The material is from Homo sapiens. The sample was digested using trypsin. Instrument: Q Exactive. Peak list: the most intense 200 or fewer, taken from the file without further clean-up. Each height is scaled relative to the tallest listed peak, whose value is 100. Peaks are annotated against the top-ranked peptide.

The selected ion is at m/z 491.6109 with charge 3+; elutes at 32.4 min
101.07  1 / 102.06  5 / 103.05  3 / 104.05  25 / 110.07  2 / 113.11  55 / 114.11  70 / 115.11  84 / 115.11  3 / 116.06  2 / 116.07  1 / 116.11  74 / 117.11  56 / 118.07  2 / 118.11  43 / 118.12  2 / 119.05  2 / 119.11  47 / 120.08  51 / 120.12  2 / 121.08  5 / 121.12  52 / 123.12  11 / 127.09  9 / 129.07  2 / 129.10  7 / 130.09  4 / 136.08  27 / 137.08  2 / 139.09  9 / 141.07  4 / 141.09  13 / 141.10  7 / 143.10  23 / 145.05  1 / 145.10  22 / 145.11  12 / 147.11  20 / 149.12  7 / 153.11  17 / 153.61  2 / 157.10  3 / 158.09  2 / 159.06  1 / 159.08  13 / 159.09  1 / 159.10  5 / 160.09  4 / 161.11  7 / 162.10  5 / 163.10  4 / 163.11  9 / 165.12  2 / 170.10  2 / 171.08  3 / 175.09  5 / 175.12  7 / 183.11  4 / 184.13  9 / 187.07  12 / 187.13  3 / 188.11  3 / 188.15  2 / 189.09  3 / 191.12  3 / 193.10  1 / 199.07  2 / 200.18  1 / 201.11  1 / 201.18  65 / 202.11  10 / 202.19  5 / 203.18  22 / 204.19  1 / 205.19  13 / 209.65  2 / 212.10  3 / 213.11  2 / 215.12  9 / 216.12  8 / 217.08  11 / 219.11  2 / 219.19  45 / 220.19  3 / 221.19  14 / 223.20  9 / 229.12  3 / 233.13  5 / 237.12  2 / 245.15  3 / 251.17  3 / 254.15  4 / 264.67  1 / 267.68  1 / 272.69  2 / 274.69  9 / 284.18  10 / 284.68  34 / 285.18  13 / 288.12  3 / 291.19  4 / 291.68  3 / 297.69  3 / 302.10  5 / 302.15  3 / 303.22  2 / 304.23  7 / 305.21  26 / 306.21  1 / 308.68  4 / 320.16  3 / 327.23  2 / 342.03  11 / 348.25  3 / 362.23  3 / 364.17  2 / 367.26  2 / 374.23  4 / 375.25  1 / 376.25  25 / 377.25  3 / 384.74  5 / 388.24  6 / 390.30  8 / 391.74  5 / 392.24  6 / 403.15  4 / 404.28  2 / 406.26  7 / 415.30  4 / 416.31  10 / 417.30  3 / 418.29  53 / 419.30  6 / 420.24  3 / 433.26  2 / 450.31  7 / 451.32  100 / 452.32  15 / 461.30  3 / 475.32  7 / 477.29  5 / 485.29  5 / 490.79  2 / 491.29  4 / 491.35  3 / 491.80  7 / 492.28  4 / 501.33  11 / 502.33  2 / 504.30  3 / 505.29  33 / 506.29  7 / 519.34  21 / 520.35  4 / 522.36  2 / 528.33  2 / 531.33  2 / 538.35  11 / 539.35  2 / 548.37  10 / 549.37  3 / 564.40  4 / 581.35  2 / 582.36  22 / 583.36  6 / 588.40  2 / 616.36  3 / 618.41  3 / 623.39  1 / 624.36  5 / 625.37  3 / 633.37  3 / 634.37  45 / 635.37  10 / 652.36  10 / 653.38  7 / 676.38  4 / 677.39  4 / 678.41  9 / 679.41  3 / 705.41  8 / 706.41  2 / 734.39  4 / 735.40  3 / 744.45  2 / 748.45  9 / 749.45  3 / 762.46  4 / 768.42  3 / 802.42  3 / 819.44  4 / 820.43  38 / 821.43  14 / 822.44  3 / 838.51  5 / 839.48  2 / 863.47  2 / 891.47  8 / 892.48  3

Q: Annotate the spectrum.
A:
imm. M: 104.05
reporter ion: 113.11
reporter ion: 114.11
reporter ion: 115.11
reporter ion: 115.11
reporter ion: 116.11
reporter ion: 117.11
reporter ion: 118.11
reporter ion: 118.12
reporter ion: 119.11
reporter ion: 120.12
reporter ion: 121.12
int TDA: 288.12
y2(2+): 291.68
int DAD: 302.10
tag ion: 305.21
tag ion+i: 306.21
a1: 390.30
b1: 418.29
b1+i: 419.30
y5(2+): 420.24
y1: 451.32
y1+i: 452.32
b2-H2O: 501.33
b2-H2O+i: 502.33
b2: 519.34
b2+i: 520.35
y2: 582.36
y2+i: 583.36
b3-H2O: 616.36
b3: 634.37
b3+i: 635.37
b4: 705.41
b4+i: 706.41
y4: 768.42
b5-H2O: 802.42
b5: 820.43
b5+i: 821.43
b5+2i: 822.44
a6: 863.47
b6: 891.47

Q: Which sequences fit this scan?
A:
1. (itraq8)-LTDADAMK(itraq8) [99%]

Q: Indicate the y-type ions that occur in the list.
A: y1, y2, y4 and y5.

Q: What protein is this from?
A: ATP synthase F(1) complex subunit alpha, mitochondrial (ATP5F1A, P25705), residues 263 to 270.

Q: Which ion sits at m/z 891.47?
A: You are looking at b6 at m/z 891.47, which corresponds to the first 6 residues (LTDADA), charge 1+.

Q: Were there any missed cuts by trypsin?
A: Count: 0.